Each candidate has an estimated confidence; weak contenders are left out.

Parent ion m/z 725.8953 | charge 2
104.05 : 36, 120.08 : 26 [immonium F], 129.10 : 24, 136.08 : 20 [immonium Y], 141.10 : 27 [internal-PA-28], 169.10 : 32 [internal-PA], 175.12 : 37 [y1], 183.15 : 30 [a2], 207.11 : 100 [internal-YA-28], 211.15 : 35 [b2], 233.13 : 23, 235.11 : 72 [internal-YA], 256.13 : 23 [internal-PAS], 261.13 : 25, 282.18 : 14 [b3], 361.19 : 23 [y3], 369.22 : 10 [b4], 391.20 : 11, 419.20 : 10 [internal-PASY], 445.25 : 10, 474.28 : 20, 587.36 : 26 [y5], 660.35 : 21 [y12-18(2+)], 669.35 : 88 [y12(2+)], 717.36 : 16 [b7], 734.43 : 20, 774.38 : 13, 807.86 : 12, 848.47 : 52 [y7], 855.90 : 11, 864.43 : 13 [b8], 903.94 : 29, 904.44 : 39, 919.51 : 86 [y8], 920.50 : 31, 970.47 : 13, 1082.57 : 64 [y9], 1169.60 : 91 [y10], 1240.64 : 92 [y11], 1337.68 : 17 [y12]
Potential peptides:
#1 LPASYANFLIADR [0.99]
PTMs: none
Formula: C67H103N17O19
Calculated monoisotopic mass: 1449.7616 Da
Mass error: +9.9 ppm
Bond coverage: 10 of 12
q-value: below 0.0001
Neutral mass: 1449.776 Da

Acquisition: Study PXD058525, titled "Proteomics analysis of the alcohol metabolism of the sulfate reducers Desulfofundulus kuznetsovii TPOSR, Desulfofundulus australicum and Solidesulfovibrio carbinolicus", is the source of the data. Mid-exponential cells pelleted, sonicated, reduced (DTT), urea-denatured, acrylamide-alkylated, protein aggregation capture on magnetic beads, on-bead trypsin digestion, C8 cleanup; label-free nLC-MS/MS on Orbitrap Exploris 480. Recorded for this sample: material: cells; genotype: wild type; treatment: electron donor: methanol; dose: 20 mM; medium: sulfate basal medium with cobalt and vitamin B12; time: mid-exponential phase. Proteolysis: trypsin. Peptides were fragmented with HCD and the spectra were recorded on Orbitrap Exploris 480.